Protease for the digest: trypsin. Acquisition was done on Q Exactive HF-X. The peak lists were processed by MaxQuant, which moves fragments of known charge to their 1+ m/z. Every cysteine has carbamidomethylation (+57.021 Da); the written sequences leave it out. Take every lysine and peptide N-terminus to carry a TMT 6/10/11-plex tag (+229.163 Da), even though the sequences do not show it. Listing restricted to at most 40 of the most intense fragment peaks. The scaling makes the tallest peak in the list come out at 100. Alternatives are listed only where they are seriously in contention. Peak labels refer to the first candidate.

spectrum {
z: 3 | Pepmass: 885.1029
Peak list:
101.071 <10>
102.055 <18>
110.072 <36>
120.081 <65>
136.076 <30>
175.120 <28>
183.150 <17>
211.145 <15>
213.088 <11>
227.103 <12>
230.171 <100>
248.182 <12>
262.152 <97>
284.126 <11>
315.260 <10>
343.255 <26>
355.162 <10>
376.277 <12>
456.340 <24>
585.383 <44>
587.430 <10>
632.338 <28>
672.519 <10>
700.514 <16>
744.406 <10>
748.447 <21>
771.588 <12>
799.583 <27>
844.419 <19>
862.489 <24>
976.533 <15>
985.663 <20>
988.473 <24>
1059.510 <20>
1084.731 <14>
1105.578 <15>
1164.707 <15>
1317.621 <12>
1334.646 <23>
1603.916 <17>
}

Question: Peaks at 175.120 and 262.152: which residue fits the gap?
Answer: The peaks are 87.032 apart, matching serine (S) with residue mass 87.032.

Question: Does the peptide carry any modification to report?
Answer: The answer is no.

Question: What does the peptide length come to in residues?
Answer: It has 22 residues.

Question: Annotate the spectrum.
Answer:
- tag ion, 230.171
- y2, 262.152
- immonium F, 120.081
- b3, 585.383
- immonium Y, 136.076
- y6, 632.338
- y1, 175.120
- b1, 343.255
- b2, 456.340
- y10, 988.473
- b5, 862.489
- b9, 1334.646
- b4, 748.447
- y11, 1059.510
- y8, 844.419
- immonium E, 102.055
- b6, 976.533
- b7, 1105.578
- b9-NH3, 1317.621
- internal-PD, 213.088
- internal-PDA, 284.126
- a1, 315.260
- internal-PDAA, 355.162

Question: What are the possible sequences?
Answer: ILEYNNENDFLAGSPDAAIDSR 99%

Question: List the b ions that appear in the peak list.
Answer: b1, b2, b3, b4, b5, b6, b7 and b9.

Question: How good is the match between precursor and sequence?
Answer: -0.1 ppm, based on a calculated m/z of 885.1030.

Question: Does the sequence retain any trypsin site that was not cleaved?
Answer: Missed cleavages: none.